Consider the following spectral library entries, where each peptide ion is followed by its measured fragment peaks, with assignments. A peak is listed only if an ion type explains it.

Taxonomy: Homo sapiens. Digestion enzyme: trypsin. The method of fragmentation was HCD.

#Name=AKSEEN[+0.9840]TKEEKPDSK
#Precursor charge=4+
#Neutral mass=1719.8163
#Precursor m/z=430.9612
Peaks
129.102|999 y1-H2O, 234.144|305 y2, 446.223|255 y4, 147.113|93 y1, 531.276|92 y9^2+
832.403|86 y7, 223.616|73 y4^2+, 354.519|72 y9^3+, 644.306|68 y11-H2O^2+, 653.313|59 y11^2+
200.139|57 b2, 349.171|57 y3, 216.134|56 y2-H2O, 130.086|54 y1-NH3, 588.790|49 y10^2+
407.700|45 y7-H2O^2+, 480.752|44 y8^2+, 660.282|38 b6, 300.119|37 int. PDS, 574.319|36 y5
183.112|35 b2-NH3, 644.799|32 y11-NH3^2+, 428.212|32 y4-H2O, 703.360|31 y6, 708.824|31 y12-H2O^2+
474.218|29 int. KSEE, 343.179|27 y6-H2O^2+, 346.124|25 int. SEE, 328.113|24 int. SEE-H2O, 416.212|22 b4
341.180|22 int. KPD, 515.278|20 int. KEEK, 416.703|19 y7^2+, 359.191|19 int. TKE
Est. probability: 0.99

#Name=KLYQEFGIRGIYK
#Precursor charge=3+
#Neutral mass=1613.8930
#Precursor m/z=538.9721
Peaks
129.102|999 y1-H2O, 136.076|639 immonium Y, 147.113|337 y1, 687.364|311 y11^2+, 120.081|294 immonium F
130.086|291 y1-NH3, 743.905|242 y12^2+, 597.324|191 y10-NH3^2+, 1082.598|185 y9, 953.556|158 y8
292.129|131 int. YQ, 249.159|128 int. LY-CO, 310.176|123 y2, 806.488|113 y7, 605.833|98 y10^2+
653.371|92 b11^2+, 477.284|77 y8^2+, 101.071|73 immonium Q, 735.401|72 y12-NH3^2+, 596.834|65 b10^2+
225.160|64 b2-NH3, 101.108|63 a1, 102.056|58 immonium E, 421.169|54 int. YQE, 242.186|52 b2
1211.646|49 y10 M+1, 734.897|48 b12^2+, 224.176|47 b2-H2O, 1210.642|46 y10, 423.260|44 y3
1193.621|43 y10-NH3, 644.854|42 b11-NH3^2+, 258.108|37 int. QE, 662.352|35 b5, 277.154|34 int. LY
541.800|33 y9^2+, 405.250|29 b3, 789.472|24 y7-NH3, 568.314|18 b9^2+, 214.192|16 a2
480.284|16 y4, 588.312|15 b10-NH3^2+, 636.386|15 y5, 516.275|14 b4-NH3
Est. probability: 0.99

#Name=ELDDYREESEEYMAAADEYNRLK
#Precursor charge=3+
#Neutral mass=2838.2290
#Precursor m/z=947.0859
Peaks
136.076|999 immonium Y, 1150.587|568 y10, 1079.550|562 y9, 1008.509|536 y8, 698.279|446 b11^2+
937.474|422 y7, 1396.549|400 b11 M+1, 1395.557|321 b11, 215.140|254 a2, 780.312|249 b12^2+ M+1
540.278|214 y9^2+, 575.797|213 y10^2+, 779.816|212 b12^2+, 822.442|200 y6, 129.102|186 y1-H2O
147.112|177 y1, 693.403|176 y5, 1281.625|171 y11, 102.055|170 a1, 1377.529|164 b11-H2O
941.078|159 precursor-H2O^3+, 104.053|151 immonium M, 1558.616|93 b12, 920.440|90 y7-NH3, 130.086|84 y1-NH3
411.727|79 y6^2+, 402.722|78 y6-H2O^2+, 346.126|76 int. EES, 641.320|69 y11^2+, 530.341|65 y4
243.135|64 b2, 217.081|59 int. ES, 771.317|58 b12-H2O^2+ M+1, 504.759|57 y8^2+, 387.149|53 int. AADE
469.240|51 y7^2+, 259.093|51 int. EE, 366.147|50 int. YMA, 770.811|47 b12-H2O^2+, 258.110|45 int. AAD
455.174|45 b4-H2O, 624.760|45 b10-H2O^2+
Est. probability: 0.99